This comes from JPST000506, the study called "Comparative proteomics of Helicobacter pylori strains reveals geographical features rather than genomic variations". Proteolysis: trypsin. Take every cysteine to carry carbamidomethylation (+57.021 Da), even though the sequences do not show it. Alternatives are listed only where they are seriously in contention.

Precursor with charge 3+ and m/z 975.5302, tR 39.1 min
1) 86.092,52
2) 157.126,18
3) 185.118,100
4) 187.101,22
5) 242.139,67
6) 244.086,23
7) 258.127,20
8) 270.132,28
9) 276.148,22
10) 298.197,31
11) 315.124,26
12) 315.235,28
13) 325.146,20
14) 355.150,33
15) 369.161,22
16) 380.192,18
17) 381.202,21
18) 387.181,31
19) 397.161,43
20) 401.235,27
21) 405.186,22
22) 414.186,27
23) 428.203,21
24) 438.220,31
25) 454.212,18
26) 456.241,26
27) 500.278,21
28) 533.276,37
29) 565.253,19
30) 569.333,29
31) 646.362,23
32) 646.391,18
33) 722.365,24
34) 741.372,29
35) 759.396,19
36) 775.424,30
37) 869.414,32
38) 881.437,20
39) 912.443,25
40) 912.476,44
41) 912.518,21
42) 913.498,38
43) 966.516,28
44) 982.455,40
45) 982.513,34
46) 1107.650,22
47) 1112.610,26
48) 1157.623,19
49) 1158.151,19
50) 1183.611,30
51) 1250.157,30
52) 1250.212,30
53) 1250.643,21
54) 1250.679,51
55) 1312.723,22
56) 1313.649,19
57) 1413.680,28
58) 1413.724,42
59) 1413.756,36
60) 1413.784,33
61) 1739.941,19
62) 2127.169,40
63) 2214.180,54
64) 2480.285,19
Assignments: 2214.18 = y20, 912.48 = y7, 1413.72 = y12, 2127.17 = y19, 387.18 = y3-H2O, 1250.16 = y23^2, 1183.61 = y10, 775.42 = y6, 966.52 = b10-H2O, 1112.61 = y9
Leading candidate: IALQN[+0.9840]AVSVSSLLLTTEATVHEIKEEK
Reliability: 0.50
Next best: IALQNAVSVSSLLLTTEATVHEIKEEK as its M+1 isotope (0.10); other (0.40)